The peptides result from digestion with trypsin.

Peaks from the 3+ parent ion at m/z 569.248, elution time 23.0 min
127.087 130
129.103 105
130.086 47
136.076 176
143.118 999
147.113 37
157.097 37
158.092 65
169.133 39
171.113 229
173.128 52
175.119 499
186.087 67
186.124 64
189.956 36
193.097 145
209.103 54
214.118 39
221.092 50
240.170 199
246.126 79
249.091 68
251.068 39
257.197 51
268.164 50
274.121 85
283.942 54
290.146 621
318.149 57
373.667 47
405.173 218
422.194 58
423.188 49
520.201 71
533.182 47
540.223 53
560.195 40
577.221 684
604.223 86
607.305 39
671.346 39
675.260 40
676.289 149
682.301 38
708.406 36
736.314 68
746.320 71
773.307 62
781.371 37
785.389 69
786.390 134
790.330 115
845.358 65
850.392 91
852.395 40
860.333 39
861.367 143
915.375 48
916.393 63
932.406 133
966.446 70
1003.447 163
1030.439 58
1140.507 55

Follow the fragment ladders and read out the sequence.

With a charge of 3+, the precursor at m/z 569.248 amounts to 1704.722 Da as a neutral molecule.

y ladder as read from the C-terminus, with water plus a proton (19.018) as the base:
y1 175.119: +156.101 = R
y2 290.146: +115.027 = D
y3 405.173: +115.027 = D
y4 520.201: +115.028 = D
y5 577.221: +57.020 = G
y6 676.289: +99.068 = V
y7 790.330: +114.041 = N
y8 861.367: +71.037 = A
y9 932.406: +71.039 = A
y10 1003.447: +71.041 = A
y11 1140.507: +137.060 = H
From the end of the y ladder to the whole peptide (MH+): 565.22 = an unread stretch

The b series is read from the N-terminus and starts from a proton (1.007):
b2 171.113: +170.106 = tentatively A + V, or G + L/I, order unknown
b3 318.149: +147.036 = M(+15.99)
b? 845.358: +527.209 = an unread stretch
b? 916.393: +71.035 = A
b? 1030.439: +114.046 = N

b 318.149 plus y 1140.507 differs from the neutral mass plus two protons by 248.08 = tentatively M(+15.99) + T, order unknown

The steps fix [170.106 Da]M(ox)[248.08 Da]HAAANVGDDDR, where a mass stands for residues that they leave open.

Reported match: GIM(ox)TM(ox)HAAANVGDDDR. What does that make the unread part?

170.106 Da is GI, whose residues add up to 170.106.
248.08 Da is TM(ox), whose residues add up to 248.083.
Peptide mass: 1704.720 Da (calculated).

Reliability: 99%
Peak identities: y1 (175.12) | y2 (290.15) | y3 (405.17) | y4 (520.20) | y5 (577.22) | y6 (676.29) | y7 (790.33) | y8 (861.37) | y9 (932.41) | y10 (1003.45) | y11 (1140.51) | b2 (171.11) | b3 (318.15) | b8 (845.36) | b8 2+ (423.19) | b9 (916.39) | b10 (1030.44) | y1-NH3 (158.09) | y5-NH3 (560.20) | y7-NH3 (773.31) | y9-NH3 (915.38) | b8-CH4SO (781.37) | b10-CH4SO (966.45) | a2 (143.12) | internal-VG-CO (129.10) | internal-VG (157.10) | internal-AN (186.09) | internal-NV-CO (186.12) | internal-HA (209.10) | internal-NV (214.12) | internal-M(ox)T (249.09) | internal-M(ox)TM(ox)H (533.18)